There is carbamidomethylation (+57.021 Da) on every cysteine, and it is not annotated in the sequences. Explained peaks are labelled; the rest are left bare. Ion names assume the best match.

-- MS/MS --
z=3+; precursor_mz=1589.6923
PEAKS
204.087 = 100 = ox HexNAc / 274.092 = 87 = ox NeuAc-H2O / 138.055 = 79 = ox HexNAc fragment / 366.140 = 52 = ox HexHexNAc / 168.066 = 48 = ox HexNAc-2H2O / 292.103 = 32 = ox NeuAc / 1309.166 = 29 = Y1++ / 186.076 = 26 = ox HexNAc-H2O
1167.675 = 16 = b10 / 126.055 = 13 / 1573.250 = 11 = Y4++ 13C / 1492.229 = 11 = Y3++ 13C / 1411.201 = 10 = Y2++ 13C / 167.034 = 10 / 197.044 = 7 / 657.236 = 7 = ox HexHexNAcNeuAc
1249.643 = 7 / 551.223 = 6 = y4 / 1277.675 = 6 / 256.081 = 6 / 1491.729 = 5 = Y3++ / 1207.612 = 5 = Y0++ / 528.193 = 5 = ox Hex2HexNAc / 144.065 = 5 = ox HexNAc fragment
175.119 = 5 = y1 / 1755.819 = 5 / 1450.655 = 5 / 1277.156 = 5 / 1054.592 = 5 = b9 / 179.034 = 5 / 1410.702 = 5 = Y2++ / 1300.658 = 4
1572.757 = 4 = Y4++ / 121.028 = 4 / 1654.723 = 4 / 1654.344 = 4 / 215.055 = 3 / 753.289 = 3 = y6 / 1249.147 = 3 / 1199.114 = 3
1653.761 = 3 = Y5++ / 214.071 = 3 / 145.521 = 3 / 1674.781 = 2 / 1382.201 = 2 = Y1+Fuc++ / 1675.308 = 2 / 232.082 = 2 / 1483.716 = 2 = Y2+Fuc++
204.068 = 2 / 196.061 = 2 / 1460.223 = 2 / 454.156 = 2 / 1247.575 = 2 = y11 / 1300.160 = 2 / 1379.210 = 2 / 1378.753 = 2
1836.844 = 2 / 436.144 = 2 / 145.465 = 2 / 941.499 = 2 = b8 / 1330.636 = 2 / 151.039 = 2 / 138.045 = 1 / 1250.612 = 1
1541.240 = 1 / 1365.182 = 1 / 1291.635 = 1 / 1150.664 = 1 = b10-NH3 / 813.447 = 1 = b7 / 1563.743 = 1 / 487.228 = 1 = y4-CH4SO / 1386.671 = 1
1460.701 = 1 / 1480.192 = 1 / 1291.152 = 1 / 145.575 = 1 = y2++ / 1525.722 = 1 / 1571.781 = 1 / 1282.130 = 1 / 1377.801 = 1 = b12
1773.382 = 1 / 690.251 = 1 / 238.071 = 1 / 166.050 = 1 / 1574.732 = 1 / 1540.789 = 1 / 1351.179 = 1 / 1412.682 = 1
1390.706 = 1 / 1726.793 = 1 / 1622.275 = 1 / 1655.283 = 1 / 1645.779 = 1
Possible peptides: {"KIESINQQLLPLGN(+2350.83)ISDNM(+15.99)DR selected as M+2": 0.90}
Mods: an N-glycan of composition HexNAc4Hex5Fuc1NeuAc2 on N14 and oxidation on M19
Calculated monoisotopic mass: 4764.0575 Da
Matched intensity: 78%
Protein match: Laminin subunit alpha-3 (LAMA3, Q16787)
Location: 2352-2372
Measured neutral mass: 4766.055 Da (M+2 peak)

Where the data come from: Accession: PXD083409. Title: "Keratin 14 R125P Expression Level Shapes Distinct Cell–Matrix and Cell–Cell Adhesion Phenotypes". Derived from Homo sapiens. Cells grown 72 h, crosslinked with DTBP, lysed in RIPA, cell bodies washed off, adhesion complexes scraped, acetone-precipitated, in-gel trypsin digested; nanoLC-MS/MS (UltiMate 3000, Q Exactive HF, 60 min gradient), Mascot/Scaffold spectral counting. Experimental condition: material: integrin adhesion complexes from keratinocytes; time: 72 h culture; extract: DTBP-crosslinked integrin adhesion complex isolation, in-gel trypsin digestion. The proteins underwent trypsin digestion. Tandem mass spectra were obtained on Q Exactive HF.